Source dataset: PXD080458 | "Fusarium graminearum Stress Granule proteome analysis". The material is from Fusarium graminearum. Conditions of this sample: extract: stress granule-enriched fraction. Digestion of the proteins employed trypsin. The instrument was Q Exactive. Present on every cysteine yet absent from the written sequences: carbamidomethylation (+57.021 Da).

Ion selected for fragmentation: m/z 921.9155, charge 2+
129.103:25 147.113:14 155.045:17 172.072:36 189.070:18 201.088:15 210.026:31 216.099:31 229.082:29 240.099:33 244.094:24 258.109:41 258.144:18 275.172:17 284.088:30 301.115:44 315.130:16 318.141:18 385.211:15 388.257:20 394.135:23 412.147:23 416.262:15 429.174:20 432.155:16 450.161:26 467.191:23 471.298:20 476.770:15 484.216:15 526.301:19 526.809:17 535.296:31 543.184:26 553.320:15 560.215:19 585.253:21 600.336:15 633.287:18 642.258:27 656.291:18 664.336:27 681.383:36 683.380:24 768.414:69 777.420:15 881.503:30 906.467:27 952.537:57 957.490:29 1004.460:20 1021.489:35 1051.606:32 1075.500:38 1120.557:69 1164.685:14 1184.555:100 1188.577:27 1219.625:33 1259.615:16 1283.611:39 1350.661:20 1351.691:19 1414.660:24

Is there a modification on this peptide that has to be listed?
Yes: oxidation on M12.

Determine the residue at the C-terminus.
It is lysine (K).

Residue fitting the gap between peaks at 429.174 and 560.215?
The spacing of 131.041 matches methionine (M), whose residue mass is 131.040.

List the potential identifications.
GNEQMVYDELEM[+15.9949]LQK [0.99]

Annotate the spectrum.
- 147.113: y(1)
- 275.172: y(2)
- 388.257: y(3)
- 535.296: y(4)
- 664.336: y(5)
- 777.420: y(6)
- 906.467: y(7)
- 1021.489: y(8)
- 1184.555: y(9)
- 1414.660: y(11)
- 172.072: b(2)
- 301.115: b(3)
- 429.174: b(4)
- 560.215: b(5)
- 129.103: y(1)-H2O
- 258.144: y(2)-NH3
- 471.298: y(4)-CH4SO
- 600.336: y(5)-CH4SO
- 957.490: y(8)-CH4SO
- 1004.460: y(8)-NH3
- 1120.557: y(9)-CH4SO
- 1219.625: y(10)-CH4SO
- 1350.661: y(11)-CH4SO
- 155.045: b(2)-NH3
- 284.088: b(3)-NH3
- 412.147: b(4)-NH3
- 543.184: b(5)-NH3
- 642.258: b(6)-NH3

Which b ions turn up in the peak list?
b2, b3, b4 and b5.

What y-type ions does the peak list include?
y1, y2, y3, y4, y5, y6, y7, y8, y9 and y11.

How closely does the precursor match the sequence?
With a calculated m/z of 921.9161, the error comes to -0.6 ppm.

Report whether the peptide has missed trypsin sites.
No, none.